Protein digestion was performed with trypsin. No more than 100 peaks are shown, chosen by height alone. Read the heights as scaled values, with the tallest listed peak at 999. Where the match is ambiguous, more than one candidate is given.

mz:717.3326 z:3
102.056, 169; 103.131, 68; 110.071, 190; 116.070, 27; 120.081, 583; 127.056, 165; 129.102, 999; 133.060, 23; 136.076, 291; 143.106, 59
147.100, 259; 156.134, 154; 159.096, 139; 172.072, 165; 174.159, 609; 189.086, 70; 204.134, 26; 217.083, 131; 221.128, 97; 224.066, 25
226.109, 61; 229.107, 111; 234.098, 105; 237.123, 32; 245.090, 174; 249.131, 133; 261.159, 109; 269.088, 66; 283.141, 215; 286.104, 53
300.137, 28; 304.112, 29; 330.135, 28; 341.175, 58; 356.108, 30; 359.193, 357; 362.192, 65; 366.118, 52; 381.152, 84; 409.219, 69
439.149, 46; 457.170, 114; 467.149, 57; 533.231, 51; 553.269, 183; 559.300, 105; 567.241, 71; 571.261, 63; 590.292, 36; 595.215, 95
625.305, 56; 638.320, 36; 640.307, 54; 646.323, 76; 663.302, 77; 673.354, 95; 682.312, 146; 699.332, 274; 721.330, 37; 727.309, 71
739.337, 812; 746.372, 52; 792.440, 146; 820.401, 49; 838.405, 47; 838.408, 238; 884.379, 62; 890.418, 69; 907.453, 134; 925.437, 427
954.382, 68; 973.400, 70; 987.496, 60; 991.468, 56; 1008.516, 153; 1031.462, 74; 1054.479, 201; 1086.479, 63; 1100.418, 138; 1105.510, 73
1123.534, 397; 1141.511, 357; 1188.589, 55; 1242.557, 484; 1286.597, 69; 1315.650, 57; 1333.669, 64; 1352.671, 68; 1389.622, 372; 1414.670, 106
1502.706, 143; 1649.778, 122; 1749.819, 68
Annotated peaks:
m/z 359.19: y3 +PDK
m/z 553.27: y5 +GH
m/z 682.31: y6 +E
m/z 739.34: y7 +G
m/z 838.41: y8 +V
m/z 925.44: y9 +S
m/z 1054.48: y10 +E
m/z 1141.51: y11 +S
m/z 571.26: y11^2+
m/z 1242.56: y12 +T
m/z 1389.62: y13 +F
m/z 1502.71: y14 +L
m/z 1649.78: y15 +F
m/z 172.07: b2 +GN
m/z 129.10: y1-H2O
m/z 721.33: y7-H2O
m/z 820.40: y8-H2O
m/z 269.09: b3-NH3
m/z 890.42: b8-H2O
m/z 991.47: b9-H2O
m/z 286.10: internal SES-H2O
m/z 304.11: internal SES
m/z 381.15: internal GEGH
m/z 102.06: imm(E)
m/z 110.07: imm(H)
m/z 120.08: imm(F)
Call: GNNNTFLFTSESVGEGHPDK
Match confidence: near certain, 99%
Modifications: none
Molecular formula: C92H136N26O34
Explained intensity: 47%
Backbone bonds with an ion: 13 of 19
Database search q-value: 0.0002